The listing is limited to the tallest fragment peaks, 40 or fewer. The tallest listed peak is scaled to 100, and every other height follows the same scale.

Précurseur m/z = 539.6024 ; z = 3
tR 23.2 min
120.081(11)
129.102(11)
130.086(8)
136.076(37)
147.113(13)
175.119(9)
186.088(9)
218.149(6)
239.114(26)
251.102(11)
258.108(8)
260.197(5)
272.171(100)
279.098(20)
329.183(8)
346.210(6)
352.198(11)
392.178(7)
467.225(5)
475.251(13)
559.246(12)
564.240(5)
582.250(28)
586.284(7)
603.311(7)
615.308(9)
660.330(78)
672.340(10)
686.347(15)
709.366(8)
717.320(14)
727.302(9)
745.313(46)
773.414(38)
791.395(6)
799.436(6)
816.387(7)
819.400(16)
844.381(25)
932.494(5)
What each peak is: 660.330 (y(6)), 745.313 (b(6)), 773.414 (y(7)), 136.076 (imm(Y)), 582.250 (b(5)), 239.114 (b(2)), 844.381 (b(7)), 279.098 (internal-DY), 717.320 (a(6)), 147.113 (y(1)), 475.251 (y(4)), 352.198 (b(3)), 251.102 (internal-DY-CO), 129.102 (y(1)-H2O), 186.088 (internal-GQ), 727.302 (b(6)-H2O), 130.086 (y(1)-NH3), 258.108 (internal-QE), 329.183 (y(3)-NH3), 816.387 (a(7)), 586.284 (y(5)-NH3), 603.311 (y(5)), 346.210 (y(3)), 218.149 (y(2)), 564.240 (b(5)-H2O), 467.225 (b(4))
Suggested sequence: THLDDYVIGQEQAK (confident)
Modifications: none | Chemical formula: C70H109N19O25 | Explained intensity: 68% | Backbone bonds with an ion: 12 of 13 | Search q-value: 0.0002

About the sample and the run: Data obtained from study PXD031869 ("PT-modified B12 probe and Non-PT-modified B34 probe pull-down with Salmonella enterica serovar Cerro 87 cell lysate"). The sample was obtained from Salmonella enterica subsp. enterica serovar Cerro. The sample: strain: Cerro 87; material: cell lysate pull-down; medium: LB; treatment: PT-modified DNA probe B12 pull-down. Proteolysis: trypsin. Instrument used: Q Exactive.